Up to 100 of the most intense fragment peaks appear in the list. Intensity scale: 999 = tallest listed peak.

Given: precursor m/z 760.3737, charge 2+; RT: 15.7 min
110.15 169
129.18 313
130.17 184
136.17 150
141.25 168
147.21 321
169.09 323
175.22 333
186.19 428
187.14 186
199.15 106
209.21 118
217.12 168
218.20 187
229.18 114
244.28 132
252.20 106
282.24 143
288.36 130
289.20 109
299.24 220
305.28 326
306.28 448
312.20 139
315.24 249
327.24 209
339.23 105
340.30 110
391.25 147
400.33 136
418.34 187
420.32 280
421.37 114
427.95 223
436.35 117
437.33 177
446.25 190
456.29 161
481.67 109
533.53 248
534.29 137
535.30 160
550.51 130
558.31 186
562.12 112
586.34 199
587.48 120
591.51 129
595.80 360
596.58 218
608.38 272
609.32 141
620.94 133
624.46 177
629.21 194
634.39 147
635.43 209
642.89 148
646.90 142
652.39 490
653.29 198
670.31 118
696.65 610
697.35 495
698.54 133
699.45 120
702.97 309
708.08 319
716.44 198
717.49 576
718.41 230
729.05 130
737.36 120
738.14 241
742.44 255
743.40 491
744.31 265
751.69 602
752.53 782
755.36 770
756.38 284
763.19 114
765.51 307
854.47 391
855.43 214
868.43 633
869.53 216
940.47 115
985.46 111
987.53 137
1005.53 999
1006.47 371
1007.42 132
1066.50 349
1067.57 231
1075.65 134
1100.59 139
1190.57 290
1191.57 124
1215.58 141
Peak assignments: 147.21 (y1), 218.20 (y2), 305.28 (y3), 420.32 (y4), 535.30 (y5), 755.36 (y7), 868.43 (y8), 1005.53 (y9), 1190.57 (y10), 595.80 (y10^2), 702.97 (y12^2), 217.12 (b2), 652.39 (b5), 765.51 (b6), 1100.59 (b9), 1215.58 (b10), 129.18 (y1-18), 737.36 (y7-18), 987.53 (y9-18), 199.15 (b2-18), 312.20 (b3-18), 634.39 (b5-18), 635.43 (b5-17), 624.46 (a5), 751.69 (precursor-18^2), 110.15 (immonium H), 136.17 (immonium Y), 653.29 (b5 M+1), 756.38 (y7 M+1), 869.53 (y8 M+1), 1006.47 (y9 M+1), 1191.57 (y10 M+1)
Shortlist: {"DTIK(+57.02)HIGYDDSAK": "90%"}
Calculated mass: 1518.7314 Da
Precursor error: +0.9 ppm
Explained intensity: 39%
Bond coverage: 11 of 12
Protein: S-adenosylmethionine synthase isoform type-1 (MAT1A, Q00266)
Protein's organism: Homo sapiens
Measured neutral mass: 1518.733 Da
Order not shown by the fragments: G7-Y8

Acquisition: The sample originates from Homo sapiens. Proteins were cut into peptides with trypsin. Mass spectrometer Orbitrap Fusion, fragmentation HCD. Fragment m/z values are accurate only to about 0.5.